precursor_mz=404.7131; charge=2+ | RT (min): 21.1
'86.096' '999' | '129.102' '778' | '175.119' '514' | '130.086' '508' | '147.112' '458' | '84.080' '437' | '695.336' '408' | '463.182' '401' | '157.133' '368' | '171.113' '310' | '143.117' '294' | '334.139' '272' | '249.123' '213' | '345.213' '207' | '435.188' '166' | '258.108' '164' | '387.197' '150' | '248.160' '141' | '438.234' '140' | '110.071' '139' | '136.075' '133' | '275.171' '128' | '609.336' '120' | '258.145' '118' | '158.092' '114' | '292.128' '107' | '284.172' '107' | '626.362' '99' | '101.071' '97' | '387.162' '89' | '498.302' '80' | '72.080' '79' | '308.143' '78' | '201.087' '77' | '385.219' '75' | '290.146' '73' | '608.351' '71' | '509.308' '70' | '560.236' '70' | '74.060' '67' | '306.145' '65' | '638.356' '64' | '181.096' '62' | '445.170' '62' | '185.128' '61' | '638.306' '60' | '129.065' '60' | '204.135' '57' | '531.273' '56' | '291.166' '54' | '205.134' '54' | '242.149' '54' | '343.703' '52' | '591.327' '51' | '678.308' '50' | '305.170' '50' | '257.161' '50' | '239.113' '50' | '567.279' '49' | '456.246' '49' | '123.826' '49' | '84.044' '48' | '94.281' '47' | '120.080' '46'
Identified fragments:
147.112 → y1
275.171 → y2
438.234 → y3
567.279 → y4
695.336 → y6
171.113 → b2
242.149 → b3
129.102 → y1-H2O
130.086 → y1-NH3
257.161 → y2-H2O
258.145 → y2-NH3
678.308 → y6-NH3
143.117 → a2
258.108 → internal GAE
84.044 → immonium E-H2O
84.080 → immonium K-NH3
86.096 → immonium L/I
101.071 → immonium Q
136.075 → immonium Y
Candidate peptides:
- LGAEYQK, secure
Chemical formula: C36H57N9O12
Error: -1.3 ppm
Explained intensity: 51%
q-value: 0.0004
Measured neutral mass: 807.412 Da
Stretches of unproven order: none

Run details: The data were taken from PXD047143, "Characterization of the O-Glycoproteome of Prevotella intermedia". Derived from Prevotella intermedia ATCC 25611 = DSM 20706. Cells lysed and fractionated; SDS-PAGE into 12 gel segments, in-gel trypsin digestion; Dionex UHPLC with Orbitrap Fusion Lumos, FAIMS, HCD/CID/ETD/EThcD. The digesting enzyme was trypsin. Source instrument: Orbitrap Fusion Lumos.